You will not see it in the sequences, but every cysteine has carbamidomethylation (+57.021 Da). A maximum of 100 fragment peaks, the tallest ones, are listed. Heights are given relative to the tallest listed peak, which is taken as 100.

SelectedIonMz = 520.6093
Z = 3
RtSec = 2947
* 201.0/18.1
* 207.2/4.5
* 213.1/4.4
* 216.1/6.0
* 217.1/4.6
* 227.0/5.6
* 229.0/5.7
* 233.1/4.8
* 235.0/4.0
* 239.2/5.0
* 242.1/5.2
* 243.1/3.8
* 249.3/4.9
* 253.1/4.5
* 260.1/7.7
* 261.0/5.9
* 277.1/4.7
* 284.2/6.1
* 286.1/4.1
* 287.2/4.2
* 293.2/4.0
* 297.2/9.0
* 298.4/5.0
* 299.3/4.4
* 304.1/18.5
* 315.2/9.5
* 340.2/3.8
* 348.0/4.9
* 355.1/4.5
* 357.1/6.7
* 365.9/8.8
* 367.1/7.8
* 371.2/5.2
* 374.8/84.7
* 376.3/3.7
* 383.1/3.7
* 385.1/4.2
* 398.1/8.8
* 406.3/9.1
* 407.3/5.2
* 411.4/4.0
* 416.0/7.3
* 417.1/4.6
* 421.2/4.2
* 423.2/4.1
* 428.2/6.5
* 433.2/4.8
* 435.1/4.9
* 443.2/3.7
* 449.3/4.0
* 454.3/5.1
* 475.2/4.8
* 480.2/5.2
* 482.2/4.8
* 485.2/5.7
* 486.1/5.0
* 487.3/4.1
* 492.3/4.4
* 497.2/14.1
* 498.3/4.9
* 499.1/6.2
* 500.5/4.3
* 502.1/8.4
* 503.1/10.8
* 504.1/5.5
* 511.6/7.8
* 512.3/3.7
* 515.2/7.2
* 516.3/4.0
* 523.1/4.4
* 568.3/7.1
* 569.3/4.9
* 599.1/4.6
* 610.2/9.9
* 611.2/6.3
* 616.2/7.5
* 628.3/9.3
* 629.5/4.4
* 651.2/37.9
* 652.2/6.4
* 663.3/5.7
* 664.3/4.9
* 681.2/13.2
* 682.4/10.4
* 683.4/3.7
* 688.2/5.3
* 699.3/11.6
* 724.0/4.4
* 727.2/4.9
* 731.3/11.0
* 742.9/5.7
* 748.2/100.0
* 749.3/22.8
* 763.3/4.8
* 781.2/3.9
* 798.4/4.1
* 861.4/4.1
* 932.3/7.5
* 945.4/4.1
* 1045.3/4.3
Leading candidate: SLNTVLALPMSEER
Estimated probability: 99%
Alternative assignments: none
Modifications: none | Monoisotopic mass: 1558.8025 Da | Explained intensity: 51% | Bonds covered: 9 of 13 | Taxon: Bacillus subtilis | Measured neutral mass: 1558.806 Da | Residues the ladder does not order: S1-L2, T4-V5, M10-S11, E13-R14
Fragment matches: 201.0 is b2+ | 286.1 is y2-H2O+ | 297.2 is b3-H2O+ | 304.1 is y2+ | 315.2 is b3+ | 374.8 is y6++ | 398.1 is b4-H2O+ | 433.2 is y3+ | 497.2 is b5-H2O+ | 502.1 is y4-H2O+ | 503.1 is y4-NH3+ | 515.2 is b5+ | 610.2 is b6-H2O+ | 628.3 is b6+ | 629.5 is b6+ M+1 | 651.2 is y5+ | 652.2 is y5+ M+1 | 699.3 is b7+ | 731.3 is y6-NH3+ | 748.2 is y6+ | 749.3 is y6+ M+1 | 861.4 is y7+ | 932.3 is y8+

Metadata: Derived from Bacillus subtilis subsp. subtilis NCIB 3610 = ATCC 6051 = DSM 10. Sample conditions: strain: NCIB 3610; material: pellicle biofilm cells; time: 28 h. The digesting enzyme was trypsin. The peptide ions were fragmented by HCD. Fragment tolerance: 0.5 m/z.